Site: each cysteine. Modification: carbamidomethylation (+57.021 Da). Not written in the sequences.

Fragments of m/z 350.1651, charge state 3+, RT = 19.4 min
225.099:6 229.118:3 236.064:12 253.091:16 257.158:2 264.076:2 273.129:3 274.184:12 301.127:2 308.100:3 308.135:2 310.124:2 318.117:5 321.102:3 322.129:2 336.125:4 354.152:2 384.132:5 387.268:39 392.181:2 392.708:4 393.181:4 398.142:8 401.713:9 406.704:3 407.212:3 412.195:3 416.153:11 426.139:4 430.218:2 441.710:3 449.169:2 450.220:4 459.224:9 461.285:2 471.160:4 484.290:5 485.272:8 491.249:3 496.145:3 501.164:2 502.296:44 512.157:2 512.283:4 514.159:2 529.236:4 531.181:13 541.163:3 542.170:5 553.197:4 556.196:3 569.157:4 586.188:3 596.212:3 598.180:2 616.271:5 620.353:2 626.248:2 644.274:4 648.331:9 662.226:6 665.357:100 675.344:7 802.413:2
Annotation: 665.357 is y5, 502.296 is y4, 387.268 is y3, 253.091 is int DH, 531.181 is int DHYD, 274.184 is y2, 416.153 is int DHY, 459.224 is y7++, 648.331 is y5-NH3, 401.713 is y6++, 485.272 is y4-NH3, 662.226 is b5, 384.132 is b3, 484.290 is y4-H2O, 392.708 is y6-H2O++, 450.220 is y7-H2O++, 529.236 is int HYDI, 229.118 is int DI, 491.249 is int YDIV, 301.127 is int HY, 802.413 is y6, 257.158 is y2-NH3, 392.181 is int YDI
Match: MDHYDIVR (confidence 99%)
Monoisotopic mass: 1047.4808 Da | Share of listed intensity explained: 68% | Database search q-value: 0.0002 | Source protein: Minor tail protein (25, Q9B096) | Protein's organism: Mycobacterium phage | Precursor neutral mass: 1047.473 Da | Order not fixed by the main ion series: V7-R8

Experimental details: Sample origin: Mycobacterium phage Bxb1. Conditions of this sample: material: purified phage particles; extract: SDS lysate, S-trap tryptic digest. Proteolysis was carried out with trypsin. Run on timsTOF Pro 2.